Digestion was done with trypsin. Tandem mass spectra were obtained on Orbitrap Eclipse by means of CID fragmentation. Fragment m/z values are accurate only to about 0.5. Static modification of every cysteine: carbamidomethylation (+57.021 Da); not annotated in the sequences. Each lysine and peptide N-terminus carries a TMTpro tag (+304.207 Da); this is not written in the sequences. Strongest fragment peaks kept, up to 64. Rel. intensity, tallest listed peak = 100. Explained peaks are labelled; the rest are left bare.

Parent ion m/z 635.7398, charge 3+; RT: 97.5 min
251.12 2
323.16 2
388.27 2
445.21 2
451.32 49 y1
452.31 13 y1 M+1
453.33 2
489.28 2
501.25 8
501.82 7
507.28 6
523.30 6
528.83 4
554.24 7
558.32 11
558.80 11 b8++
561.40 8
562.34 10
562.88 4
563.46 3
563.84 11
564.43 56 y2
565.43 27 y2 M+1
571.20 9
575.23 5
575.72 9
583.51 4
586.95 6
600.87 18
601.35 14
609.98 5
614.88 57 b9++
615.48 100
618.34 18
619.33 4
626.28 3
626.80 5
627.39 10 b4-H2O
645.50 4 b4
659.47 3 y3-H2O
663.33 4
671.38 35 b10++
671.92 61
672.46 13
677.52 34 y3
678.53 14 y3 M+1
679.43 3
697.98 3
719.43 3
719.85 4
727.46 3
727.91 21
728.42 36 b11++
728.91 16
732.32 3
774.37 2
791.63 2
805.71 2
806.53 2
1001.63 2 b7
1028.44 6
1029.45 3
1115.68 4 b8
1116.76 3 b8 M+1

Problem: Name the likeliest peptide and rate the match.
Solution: AGLVQDLNIIIK
Conf.: secure
Competing matches: none